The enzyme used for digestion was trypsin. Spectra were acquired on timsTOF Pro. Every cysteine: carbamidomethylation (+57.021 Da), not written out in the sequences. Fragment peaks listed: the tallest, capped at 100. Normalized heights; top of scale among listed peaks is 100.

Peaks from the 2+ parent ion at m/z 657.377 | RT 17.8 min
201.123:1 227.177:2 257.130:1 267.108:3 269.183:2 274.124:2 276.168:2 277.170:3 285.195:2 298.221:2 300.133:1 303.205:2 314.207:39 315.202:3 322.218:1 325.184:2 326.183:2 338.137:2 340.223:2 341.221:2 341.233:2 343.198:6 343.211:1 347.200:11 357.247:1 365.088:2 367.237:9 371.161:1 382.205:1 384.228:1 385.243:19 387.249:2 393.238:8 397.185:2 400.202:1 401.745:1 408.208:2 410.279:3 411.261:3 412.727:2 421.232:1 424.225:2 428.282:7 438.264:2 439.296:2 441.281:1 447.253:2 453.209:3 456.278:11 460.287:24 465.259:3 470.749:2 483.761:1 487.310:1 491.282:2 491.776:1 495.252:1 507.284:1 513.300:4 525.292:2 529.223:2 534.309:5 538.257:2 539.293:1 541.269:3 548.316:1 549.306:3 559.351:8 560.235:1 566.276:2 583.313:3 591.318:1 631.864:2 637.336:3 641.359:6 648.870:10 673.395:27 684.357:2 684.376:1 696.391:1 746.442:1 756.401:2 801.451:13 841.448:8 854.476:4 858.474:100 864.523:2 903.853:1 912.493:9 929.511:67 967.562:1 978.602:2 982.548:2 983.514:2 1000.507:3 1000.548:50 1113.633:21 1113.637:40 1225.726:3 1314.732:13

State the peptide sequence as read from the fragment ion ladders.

Precursor m/z = 657.377, charge = 2+, neutral mass = 1312.739 Da.

y series, read from the C-terminus, starting from water plus a proton (19.018):
y2 276.168: +257.150 = a gap (could be E + K, or R + T, in either order)
y3 347.200: +71.032 = A
y4 460.287: +113.087 = L/I
y5 559.351: +99.064 = V
y6 673.395: +114.044 = N
y7 801.451: +128.056 = Q
y8 858.474: +57.023 = G
y9 929.511: +71.037 = A
y10 1000.548: +71.037 = A
y11 1113.637: +113.089 = L/I
The whole peptide (MH+) lies 200.11 above the last y ion, matching a gap (could be L/I + S, or T + V, in either order)

b series, read from the N-terminus, starting from a proton (1.007):
b2 201.123: +200.116 = a gap (could be L/I + S, or T + V, in either order)
b3 314.207: +113.084 = L/I
b4 385.243: +71.036 = A
b5 456.278: +71.035 = A
b6 513.300: +57.022 = G
b7 641.359: +128.059 = Q
b9 854.476: +213.117 = a gap (could be G + R, or N + V, in either order)
b10 967.562: +113.086 = L/I
Step from the final b ion to the whole peptide (MH+ - H2O): 328.17 = a gap (residues unknown)

Putting the steps together: <gap 200.116>LAAGQNVLA<gap 257.150>. This is not a full sequence. L stands for leucine or isoleucine, which have the same mass.

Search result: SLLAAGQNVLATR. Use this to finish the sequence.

SL accounts for the 200.116 gap (calc. 200.116).
TR accounts for the 257.150 gap (calc. 257.149).
Calculated mass 1312.746 Da; observed 1312.739 Da.

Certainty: confident
Fragment assignments:
y2+ 276.168
y3+ 347.200
y4+ 460.287
y5+ 559.351
y6+ 673.395
y7+ 801.451
y8+ 858.474
y9+ 929.511
y9++ 465.259
y10+ 1000.548
y11+ 1113.637
b2+ 201.123
b3+ 314.207
b4+ 385.243
b5+ 456.278
b6+ 513.300
b7+ 641.359
b9+ 854.476
b10+ 967.562
y8-NH3+ 841.448
y8-NH3++ 421.232
y9-NH3+ 912.493
y10-H2O+ 982.548
y10-NH3+ 983.514
y10-H2O++ 491.776
y11-H2O++ 548.316
b4-H2O+ 367.237
b5-H2O+ 438.264
a4+ 357.247
a5+ 428.282
precursor-NH3++ 648.870